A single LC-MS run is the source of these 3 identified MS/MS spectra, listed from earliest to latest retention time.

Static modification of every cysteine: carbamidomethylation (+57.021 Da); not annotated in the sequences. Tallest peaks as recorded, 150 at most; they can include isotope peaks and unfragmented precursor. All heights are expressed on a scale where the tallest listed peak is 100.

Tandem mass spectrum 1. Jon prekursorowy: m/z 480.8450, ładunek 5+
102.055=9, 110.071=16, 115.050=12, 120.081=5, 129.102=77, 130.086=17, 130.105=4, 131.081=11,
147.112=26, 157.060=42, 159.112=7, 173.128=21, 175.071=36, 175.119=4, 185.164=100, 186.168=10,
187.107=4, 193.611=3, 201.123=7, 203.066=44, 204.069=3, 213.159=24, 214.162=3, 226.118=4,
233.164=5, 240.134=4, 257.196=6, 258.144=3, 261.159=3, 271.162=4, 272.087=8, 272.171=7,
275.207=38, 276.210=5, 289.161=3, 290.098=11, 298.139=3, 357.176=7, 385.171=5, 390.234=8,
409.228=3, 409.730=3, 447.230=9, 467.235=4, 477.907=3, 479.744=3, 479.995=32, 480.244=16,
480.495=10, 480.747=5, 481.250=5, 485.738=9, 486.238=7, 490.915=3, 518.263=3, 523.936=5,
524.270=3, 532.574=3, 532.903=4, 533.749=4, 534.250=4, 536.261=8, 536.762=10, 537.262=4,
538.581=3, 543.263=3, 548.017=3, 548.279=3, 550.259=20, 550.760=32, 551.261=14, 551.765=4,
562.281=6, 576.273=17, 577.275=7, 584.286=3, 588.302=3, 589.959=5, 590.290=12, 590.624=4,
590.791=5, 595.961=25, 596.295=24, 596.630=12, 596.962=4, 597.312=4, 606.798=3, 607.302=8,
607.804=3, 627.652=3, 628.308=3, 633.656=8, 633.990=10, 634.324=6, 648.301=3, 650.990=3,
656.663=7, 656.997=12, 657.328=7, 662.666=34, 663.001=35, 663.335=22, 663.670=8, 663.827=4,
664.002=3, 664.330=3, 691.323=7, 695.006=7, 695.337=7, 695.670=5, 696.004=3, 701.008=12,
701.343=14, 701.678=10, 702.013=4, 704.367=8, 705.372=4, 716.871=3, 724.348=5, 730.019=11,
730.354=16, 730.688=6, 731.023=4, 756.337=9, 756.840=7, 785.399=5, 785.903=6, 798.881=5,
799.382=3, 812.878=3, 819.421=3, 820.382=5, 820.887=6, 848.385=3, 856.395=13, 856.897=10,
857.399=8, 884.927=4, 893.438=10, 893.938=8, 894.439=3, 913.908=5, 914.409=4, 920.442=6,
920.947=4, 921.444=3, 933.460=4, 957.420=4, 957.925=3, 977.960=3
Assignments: 102.055 imm E, 110.071 imm H, 129.102 y1-H2O, 130.086 y1-NH3, 130.105 y1-H2O M+1, 147.112 y1, 185.164 a2, 186.168 a2 M+1, 187.107 y3-NH3 2+, 213.159 b2, 214.162 b2 M+1, 257.196 y2-H2O, 272.087 int. SDS-H2O, 275.207 y2, 276.210 y2 M+1, 290.098 int. SDS, 390.234 y3, 467.235 y8 2+, 523.936 y13 3+, 524.270 y13 3+ M+1, 562.281 y5, 588.302 y10 2+, 595.961 y15 3+, 596.295 y15 3+ M+1, 596.630 y15 3+ M+2, 596.962 y15 3+ M+3, 633.656 y16 3+, 633.990 y16 3+ M+1, 634.324 y16 3+ M+2, 662.666 y17 3+, 663.001 y17 3+ M+1, 663.335 y17 3+ M+2, 663.670 y17 3+ M+3, 691.323 y6, 701.008 y18 3+, 701.343 y18 3+ M+1, 701.678 y18 3+ M+2, 702.013 y18 3+ M+3, 716.871 y12 2+, 730.019 y19 3+, 730.354 y19 3+ M+1, 730.688 y19 3+ M+2, 731.023 y19 3+ M+3, 785.399 y13 2+, 785.903 y13 2+ M+1, 819.421 y7, 884.927 y15-NH3 2+, 893.438 y15 2+, 893.938 y15 2+ M+1, 894.439 y15 2+ M+2, 933.460 y8
Likeliest peptide: LVSDSLSEHEKNKNKEGDDKK, probability 0.99
Mods: none | Monoisotopic mass: 2399.1928 Da | Source protein: Zinc finger RNA-binding protein (ZFR, Q96KR1) | Order not shown by the fragments: L1-V2, S7-E8, E10-K11, N12-K13, G17-D18

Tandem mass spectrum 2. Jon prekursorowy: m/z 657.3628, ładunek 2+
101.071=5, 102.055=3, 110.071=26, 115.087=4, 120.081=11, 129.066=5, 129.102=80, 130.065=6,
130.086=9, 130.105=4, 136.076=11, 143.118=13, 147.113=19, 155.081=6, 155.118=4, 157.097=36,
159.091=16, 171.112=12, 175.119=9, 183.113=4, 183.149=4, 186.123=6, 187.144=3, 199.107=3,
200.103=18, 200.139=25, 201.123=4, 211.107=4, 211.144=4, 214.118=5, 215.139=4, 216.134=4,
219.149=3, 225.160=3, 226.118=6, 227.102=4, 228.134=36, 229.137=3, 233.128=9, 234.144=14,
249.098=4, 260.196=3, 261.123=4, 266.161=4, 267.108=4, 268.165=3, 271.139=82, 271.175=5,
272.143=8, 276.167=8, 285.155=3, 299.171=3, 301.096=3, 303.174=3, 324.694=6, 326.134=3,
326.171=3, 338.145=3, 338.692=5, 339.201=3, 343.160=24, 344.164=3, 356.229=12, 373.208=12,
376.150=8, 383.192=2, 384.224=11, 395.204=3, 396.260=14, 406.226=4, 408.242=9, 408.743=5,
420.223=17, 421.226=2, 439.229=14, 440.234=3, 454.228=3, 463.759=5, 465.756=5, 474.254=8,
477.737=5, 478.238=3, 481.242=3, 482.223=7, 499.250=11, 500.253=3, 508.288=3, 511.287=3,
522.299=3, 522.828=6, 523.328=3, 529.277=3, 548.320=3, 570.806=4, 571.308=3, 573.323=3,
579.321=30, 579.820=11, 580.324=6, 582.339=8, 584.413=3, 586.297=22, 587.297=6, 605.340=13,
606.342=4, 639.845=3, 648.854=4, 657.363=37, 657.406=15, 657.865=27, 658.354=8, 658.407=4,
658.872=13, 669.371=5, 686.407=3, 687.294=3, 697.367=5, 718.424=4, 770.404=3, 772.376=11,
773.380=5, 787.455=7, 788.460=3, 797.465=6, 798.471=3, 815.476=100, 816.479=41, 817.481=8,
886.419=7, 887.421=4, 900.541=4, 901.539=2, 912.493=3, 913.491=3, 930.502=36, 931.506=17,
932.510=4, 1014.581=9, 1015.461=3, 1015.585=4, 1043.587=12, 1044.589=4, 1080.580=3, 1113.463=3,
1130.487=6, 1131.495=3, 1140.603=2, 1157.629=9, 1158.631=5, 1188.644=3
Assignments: 129.102 a2, 130.086 y1-NH3, 130.105 a2 M+1, 143.118 int. LG-CO, 147.113 y1, 157.097 b2, 159.091 imm W, 171.112 int. LG, 183.149 int. PL-CO, 186.123 int. GK, 200.139 int. NL-CO, 211.144 int. PL, 214.118 int. VN, 216.134 y2-H2O, 228.134 int. NL, 229.137 int. NL M+1, 234.144 y2, 268.165 int. PLG, 271.139 b3, 272.143 b3 M+1, 326.171 int. LDP, 343.160 int. NLD, 344.164 int. NLD M+1, 356.229 a4, 383.192 int. DPLG, 384.224 b4, 396.260 int. PLGK, 408.242 y7 2+, 408.743 y7 2+ M+1, 420.223 y3, 421.226 y3 M+1, 465.756 y8 2+, 481.242 b5-H2O, 482.223 b5-NH3, 499.250 b5, 500.253 b5 M+1, 522.299 y9 2+, 548.320 y4, 570.806 y10-NH3 2+, 571.308 y10-NH3 2+ M+1, 579.321 y10 2+, 579.820 y10 2+ M+1, 580.324 y10 2+ M+2, 582.339 int. PLGKW, 605.340 y5, 606.342 y5 M+1, 648.854 precursor-NH3 2+, 657.363 precursor 2+, 657.865 precursor 2+ M+1, 669.371 int. PLGKWS, 718.424 y6, 797.465 y7-H2O, 798.471 y7-H2O M+1, 815.476 y7, 816.479 y7 M+1, 817.481 y7 M+2, 912.493 y8-H2O, 913.491 y8-H2O M+1, 930.502 y8, 931.506 y8 M+1, 932.510 y8 M+2, 1043.587 y9, 1044.589 y9 M+1, 1080.580 b10, 1140.603 y10-NH3, 1157.629 y10, 1158.631 y10 M+1
Likeliest peptide: GVNLDPLGKWSK, probability 0.99
Mods: none | Monoisotopic mass: 1312.7139 Da | Source protein: 28S rRNA (cytosine(4447)-C(5))-methyltransferase (NOP2, P46087) | Order not shown by the fragments: G1-V2

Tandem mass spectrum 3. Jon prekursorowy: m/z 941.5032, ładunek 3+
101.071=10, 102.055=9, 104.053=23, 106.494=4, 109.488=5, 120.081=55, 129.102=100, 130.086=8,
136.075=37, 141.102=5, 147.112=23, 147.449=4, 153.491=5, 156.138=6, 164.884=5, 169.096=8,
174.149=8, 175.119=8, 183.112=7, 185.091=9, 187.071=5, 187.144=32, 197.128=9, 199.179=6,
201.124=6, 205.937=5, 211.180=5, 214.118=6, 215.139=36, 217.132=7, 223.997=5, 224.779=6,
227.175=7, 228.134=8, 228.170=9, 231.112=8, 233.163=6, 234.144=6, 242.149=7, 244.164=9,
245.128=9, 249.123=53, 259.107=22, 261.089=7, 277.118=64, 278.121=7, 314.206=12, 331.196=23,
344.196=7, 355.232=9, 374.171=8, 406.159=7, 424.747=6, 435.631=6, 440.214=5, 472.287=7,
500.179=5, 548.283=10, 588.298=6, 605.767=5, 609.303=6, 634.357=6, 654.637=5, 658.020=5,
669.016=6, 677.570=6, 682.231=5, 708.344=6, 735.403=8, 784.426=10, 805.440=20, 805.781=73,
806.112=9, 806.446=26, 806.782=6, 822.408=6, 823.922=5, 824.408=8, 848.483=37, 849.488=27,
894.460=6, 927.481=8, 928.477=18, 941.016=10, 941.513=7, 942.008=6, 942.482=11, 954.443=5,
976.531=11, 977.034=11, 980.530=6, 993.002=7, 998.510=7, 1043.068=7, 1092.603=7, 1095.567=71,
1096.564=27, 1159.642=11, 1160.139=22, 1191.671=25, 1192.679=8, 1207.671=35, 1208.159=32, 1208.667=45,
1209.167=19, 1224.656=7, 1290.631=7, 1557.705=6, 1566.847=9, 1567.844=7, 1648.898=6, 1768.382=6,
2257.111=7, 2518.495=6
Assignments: 101.071 imm Q, 102.055 a1, 104.053 imm M, 120.081 imm F, 129.102 y1-H2O, 130.086 y1-NH3, 147.112 y1, 234.144 y2, 249.123 a2, 259.107 b2-H2O, 277.118 b2, 278.121 b2 M+1, 331.196 y3, 344.196 int. PFV, 548.283 y10 2+, 588.298 y5, 735.403 y13 2+, 927.481 y8, 928.477 y8 M+1, 998.510 y9, 1095.567 y10, 1096.564 y10 M+1, 1207.671 y22 2+, 1566.847 y14, 1567.844 y14 M+1
Likeliest peptide: EFMPPGLQELIPFVKPAPIEQEPSK as its M+1 isotope, probability 0.90
Mods: none | Monoisotopic mass: 2820.4772 Da | Source protein: Serine--tRNA ligase, cytoplasmic (SARS1, P49591) | Order not shown by the fragments: E1-F2, P4-I11, F13-K15, P18-E20, Q21-E22

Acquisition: Sample organism: Homo sapiens. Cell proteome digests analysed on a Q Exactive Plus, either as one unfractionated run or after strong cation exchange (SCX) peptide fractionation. Recorded for this sample: method: strong cation exchange fractionation; extract: strong cation exchange peptide fraction; fraction: SCX fraction X. Enzyme used for proteolysis: trypsin. The technique used to fragment the peptides was HCD.